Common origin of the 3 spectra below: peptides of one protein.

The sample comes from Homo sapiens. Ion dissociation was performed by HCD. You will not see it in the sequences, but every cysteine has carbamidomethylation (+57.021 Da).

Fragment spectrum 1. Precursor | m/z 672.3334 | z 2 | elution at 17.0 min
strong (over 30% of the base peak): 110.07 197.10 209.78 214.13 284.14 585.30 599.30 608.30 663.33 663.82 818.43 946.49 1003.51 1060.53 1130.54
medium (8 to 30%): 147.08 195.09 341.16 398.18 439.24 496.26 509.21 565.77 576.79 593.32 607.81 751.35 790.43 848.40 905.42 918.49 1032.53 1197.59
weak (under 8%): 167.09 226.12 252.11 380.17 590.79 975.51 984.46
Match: GRPQGPPQQGGHQ
Confidence in the match: 0.99
Labelled peaks:
- 147.08: y1
- 284.14: y2
- 341.16: y3
- 398.18: y4
- 751.35: y7
- 848.40: y8
- 905.42: y9
- 1130.54: y11
- 565.77: y11 2+
- 214.13: b2
- 439.24: b4
- 496.26: b5
- 593.32: b6
- 818.43: b8
- 946.49: b9
- 1003.51: b10
- 1060.53: b11
- 1197.59: b12
- 599.30: b12 2+
- 380.17: y4-H2O
- 509.21: y5-NH3
- 197.10: b2-NH3
- 590.79: b12-NH3 2+
- 790.43: a8
- 918.49: a9
- 975.51: a10
- 1032.53: a11
- 663.33: p-H2O 2+
- 663.82: p-NH3 2+
- 167.09: int GH-CO
- 195.09: int GH
- 226.12: int PQ
- 252.11: int GGH
- 110.07: Imm-H

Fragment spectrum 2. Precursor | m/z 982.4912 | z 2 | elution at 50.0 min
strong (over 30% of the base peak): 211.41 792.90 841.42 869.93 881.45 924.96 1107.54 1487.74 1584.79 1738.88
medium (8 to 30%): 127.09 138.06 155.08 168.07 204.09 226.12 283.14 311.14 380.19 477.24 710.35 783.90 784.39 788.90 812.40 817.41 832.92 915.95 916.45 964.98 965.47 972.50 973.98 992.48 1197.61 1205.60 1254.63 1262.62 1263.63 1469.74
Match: PQGPPPQGGRPQGPPQGQSP
Confidence in the match: 0.99
Labelled peaks:
- 710.35: y7
- 992.48: y10
- 1205.60: y12
- 1262.62: y13
- 1487.74: y15
- 1584.79: y16
- 792.90: y16 2+
- 841.42: y17 2+
- 1738.88: y18
- 869.93: y18 2+
- 226.12: b2
- 283.14: b3
- 380.19: b4
- 477.24: b5
- 972.50: b10
- 1197.61: b12
- 1254.63: b13
- 788.90: b16 2+
- 817.41: b17 2+
- 881.45: b18 2+
- 924.96: b19 2+
- 1469.74: y15-H2O
- 783.90: y16-H2O 2+
- 784.39: y16-NH3 2+
- 832.92: y17-NH3 2+
- 915.95: b19-H2O 2+
- 916.45: b19-NH3 2+
- 973.98: p-NH3 2+
- 127.09: int GP-CO
- 155.08: int GP
- 1263.63: y13 isotope

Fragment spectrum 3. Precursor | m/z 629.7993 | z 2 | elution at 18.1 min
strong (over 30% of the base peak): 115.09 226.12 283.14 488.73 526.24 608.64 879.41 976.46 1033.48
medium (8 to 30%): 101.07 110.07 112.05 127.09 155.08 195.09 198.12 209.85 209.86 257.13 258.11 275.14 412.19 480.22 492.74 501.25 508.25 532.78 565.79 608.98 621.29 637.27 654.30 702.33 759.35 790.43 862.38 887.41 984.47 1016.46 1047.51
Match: PQGPPQQGGHQQ
Confidence in the match: 0.99
Labelled peaks:
- 275.14: y2
- 412.19: y3
- 526.24: y5
- 654.30: y6
- 879.41: y8
- 976.46: y9
- 488.73: y9 2+
- 1033.48: y10
- 226.12: b2
- 283.14: b3
- 984.47: b10
- 492.74: b10 2+
- 257.13: y2-H2O
- 258.11: y2-NH3
- 637.27: y6-NH3
- 862.38: y8-NH3
- 480.22: y9-NH3 2+
- 1016.46: y10-NH3
- 198.12: a2
- 127.09: int GP-CO
- 155.08: int GP
- 195.09: int GH
- 508.25: int PPQQG
- 101.07: Imm-Q
- 110.07: Imm-H

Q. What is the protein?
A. Salivary acidic proline-rich phosphoprotein 1/2 (PRH1, P02810).

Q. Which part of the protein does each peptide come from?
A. GRPQGPPQQGGHQ (123-135), PQGPPQQGGHQQ (125-136), PQGPPPQGGRPQGPPQGQSP (146-165).

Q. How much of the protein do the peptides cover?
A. They cover 34 of 166 residues (20%).